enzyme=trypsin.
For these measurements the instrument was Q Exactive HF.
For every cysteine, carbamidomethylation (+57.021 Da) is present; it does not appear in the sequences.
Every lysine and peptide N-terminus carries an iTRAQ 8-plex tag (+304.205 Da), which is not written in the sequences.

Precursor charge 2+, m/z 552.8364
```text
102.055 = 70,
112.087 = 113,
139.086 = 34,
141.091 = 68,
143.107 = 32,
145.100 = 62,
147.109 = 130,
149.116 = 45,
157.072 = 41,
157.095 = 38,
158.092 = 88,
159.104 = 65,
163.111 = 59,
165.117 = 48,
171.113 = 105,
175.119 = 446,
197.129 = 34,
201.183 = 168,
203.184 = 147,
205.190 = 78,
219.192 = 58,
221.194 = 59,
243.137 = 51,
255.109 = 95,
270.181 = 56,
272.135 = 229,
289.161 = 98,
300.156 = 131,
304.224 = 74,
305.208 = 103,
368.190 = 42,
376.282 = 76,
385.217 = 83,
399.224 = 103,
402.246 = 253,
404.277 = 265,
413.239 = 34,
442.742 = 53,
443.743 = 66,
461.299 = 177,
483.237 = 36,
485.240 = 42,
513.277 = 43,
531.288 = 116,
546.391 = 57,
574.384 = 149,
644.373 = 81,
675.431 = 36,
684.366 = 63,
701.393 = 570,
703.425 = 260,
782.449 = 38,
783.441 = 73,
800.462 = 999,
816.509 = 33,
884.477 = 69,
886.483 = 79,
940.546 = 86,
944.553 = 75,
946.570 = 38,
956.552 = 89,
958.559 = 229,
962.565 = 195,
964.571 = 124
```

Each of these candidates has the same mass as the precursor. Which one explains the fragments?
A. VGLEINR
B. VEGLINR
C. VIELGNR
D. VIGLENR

A

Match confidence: 0.99
Annotated peaks: E immonium at 102.055 | R-NH3 immonium at 112.087 | y1-NH3 at 158.092 | int GL at 171.113 | y1 at 175.119 | y2-NH3 at 272.135 | y2 at 289.161 | int GLE at 300.156 | a1 at 376.282 | y3-NH3 at 385.217 | y3 at 402.246 | b1 at 404.277 | int GLEI at 413.239 | b2 at 461.299 | y4-H2O at 513.277 | y4 at 531.288 | a3 at 546.391 | b3 at 574.384 | y5 at 644.373 | a4 at 675.431 | y6-NH3 at 684.366 | y6 at 701.393 | b4 at 703.425 | b5 at 816.509